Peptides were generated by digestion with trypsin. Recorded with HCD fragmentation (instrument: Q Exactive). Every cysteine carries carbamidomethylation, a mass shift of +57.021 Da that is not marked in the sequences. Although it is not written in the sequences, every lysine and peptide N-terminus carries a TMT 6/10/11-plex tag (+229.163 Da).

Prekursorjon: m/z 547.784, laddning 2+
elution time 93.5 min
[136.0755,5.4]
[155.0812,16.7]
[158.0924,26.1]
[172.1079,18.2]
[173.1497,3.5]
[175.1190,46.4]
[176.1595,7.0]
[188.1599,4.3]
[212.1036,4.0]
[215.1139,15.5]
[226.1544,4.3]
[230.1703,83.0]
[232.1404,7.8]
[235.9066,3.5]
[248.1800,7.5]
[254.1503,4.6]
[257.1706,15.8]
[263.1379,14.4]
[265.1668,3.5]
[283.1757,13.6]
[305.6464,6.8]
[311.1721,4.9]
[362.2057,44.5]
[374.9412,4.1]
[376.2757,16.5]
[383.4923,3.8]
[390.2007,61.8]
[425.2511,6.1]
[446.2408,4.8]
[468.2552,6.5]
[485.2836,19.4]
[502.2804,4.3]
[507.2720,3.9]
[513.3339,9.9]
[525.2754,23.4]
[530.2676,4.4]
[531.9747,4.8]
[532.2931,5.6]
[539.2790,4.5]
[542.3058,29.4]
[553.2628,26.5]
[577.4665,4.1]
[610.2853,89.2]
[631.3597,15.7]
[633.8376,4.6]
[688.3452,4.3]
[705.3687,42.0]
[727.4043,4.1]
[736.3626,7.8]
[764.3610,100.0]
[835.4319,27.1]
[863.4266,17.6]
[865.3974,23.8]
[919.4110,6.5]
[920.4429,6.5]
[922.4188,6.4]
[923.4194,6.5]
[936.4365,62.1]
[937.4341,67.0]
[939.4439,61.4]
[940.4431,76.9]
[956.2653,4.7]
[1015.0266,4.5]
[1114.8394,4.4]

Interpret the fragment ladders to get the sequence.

At charge 2+, a precursor m/z of 547.784 gives a neutral mass of 1093.553 Da.

Reading the y ions from the C-terminus, with water plus a proton (19.018) as the start:
y1 175.1190: +156.1012 = R
y2 232.1404: +57.0214 = G
y ion 485.2836: +253.1432 = a gap, perhaps P + R
y ion 542.3058: +57.0222 = G
y ion 705.3687: +163.0629 = Y
From the last y ion up to MH+: 389.19 = C(+57.02) with the terminal +229.16

For the b series, read from the N-terminus and start from a proton (1.007):
b1 390.2007: +389.1934 = C(+57.02) with the terminal +229.16
b2 553.2628: +163.0621 = Y
b3 610.2853: +57.0225 = G
b5 764.3610: +154.0757 = a gap, perhaps G + P
b6 863.4266: +99.0656 = V
b7 920.4429: +57.0163 = G
Delta (MH+ - H2O - last b): 156.11 = R

That gives CYG{154.0757}VGR; these steps do not settle the rest.

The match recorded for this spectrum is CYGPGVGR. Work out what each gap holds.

154.0757: PG, 154.074 by calculation
Its calculated mass is 1093.554 Da, and the precursor gives 1093.553.

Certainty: high
Fragment annotation: [(136.0755, "imm Y"), (155.0812, "int. GP"), (158.0924, "y1-NH3"), (175.1190, "y1"), (212.1036, "int. GPG"), (215.1139, "y2-NH3"), (230.1703, "cleaved tag"), (232.1404, "y2"), (254.1503, "int. PGV"), (311.1721, "int. GPGV"), (362.2057, "a1"), (390.2007, "b1"), (468.2552, "y5-NH3"), (485.2836, "y5"), (542.3058, "y6"), (553.2628, "b2"), (610.2853, "b3"), (688.3452, "y7-NH3"), (705.3687, "y7"), (736.3626, "a5"), (764.3610, "b5"), (835.4319, "a6"), (863.4266, "b6"), (920.4429, "b7")]